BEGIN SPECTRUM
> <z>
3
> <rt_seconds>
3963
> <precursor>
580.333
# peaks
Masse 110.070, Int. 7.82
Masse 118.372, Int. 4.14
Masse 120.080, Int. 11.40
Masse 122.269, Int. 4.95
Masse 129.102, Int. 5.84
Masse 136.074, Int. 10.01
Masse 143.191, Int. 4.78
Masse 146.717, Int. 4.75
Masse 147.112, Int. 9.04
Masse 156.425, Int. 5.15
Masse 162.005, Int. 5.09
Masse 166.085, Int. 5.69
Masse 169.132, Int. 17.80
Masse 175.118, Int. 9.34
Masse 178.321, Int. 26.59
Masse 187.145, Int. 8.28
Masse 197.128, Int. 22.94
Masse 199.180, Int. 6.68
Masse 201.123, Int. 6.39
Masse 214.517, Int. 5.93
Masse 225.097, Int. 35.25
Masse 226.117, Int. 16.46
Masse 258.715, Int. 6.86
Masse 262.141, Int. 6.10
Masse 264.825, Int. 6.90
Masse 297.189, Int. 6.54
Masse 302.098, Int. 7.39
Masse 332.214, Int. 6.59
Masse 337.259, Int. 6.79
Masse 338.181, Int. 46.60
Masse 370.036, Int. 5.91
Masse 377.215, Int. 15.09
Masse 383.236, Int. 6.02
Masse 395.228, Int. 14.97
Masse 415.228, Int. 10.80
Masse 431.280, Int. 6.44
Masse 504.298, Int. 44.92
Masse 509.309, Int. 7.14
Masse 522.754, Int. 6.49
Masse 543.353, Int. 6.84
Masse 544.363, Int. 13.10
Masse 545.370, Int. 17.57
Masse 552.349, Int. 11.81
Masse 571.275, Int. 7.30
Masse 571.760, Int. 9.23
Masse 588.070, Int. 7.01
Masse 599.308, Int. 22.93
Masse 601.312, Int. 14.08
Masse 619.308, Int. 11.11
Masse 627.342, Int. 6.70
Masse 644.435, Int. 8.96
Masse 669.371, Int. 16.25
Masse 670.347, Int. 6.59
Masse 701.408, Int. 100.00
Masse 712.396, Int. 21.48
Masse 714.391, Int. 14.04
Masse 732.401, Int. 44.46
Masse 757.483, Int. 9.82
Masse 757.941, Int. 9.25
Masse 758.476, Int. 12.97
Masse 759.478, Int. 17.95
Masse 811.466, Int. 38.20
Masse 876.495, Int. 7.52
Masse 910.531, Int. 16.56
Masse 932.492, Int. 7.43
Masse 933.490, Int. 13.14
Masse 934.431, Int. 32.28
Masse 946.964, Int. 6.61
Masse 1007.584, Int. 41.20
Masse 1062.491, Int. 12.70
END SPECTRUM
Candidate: SHLPPSLPVVLSHLDK
Certainty: confident
Other candidates: nothing close
Modifications: none
Chemical formula: C80H131N21O22
Monoisotopic mass: 1737.9778 Da
Bond coverage: 10 of 15
Precursor neutral mass: 1737.977 Da
What each peak is:
ion	m/z
immonium H	110.070
y1-H2O	129.102
y1	147.112
int PV-CO	169.132
int PV	197.128
int SL	201.123
b2	225.097
y2	262.141
b3	338.181
int LPPS	395.228
b8²⁺	415.228
y9²⁺	504.298
y5	599.308
b6-H2O	601.312
b6	619.308
y13²⁺	701.408
y6	712.396
b7-H2O	714.391
b7	732.401
y14²⁺	757.941
y7	811.466
y8	910.531
y9	1007.584

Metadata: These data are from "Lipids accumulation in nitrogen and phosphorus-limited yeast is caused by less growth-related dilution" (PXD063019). Species listed for the study: Yarrowia lipolytica and Rhodotorula toruloides. The sample: strain: IFO0880; material: cells; method: label-free data-dependent acquisition, Orbitrap Fusion Lumos. The proteins had been digested by trypsin. Fragment ions were generated by HCD.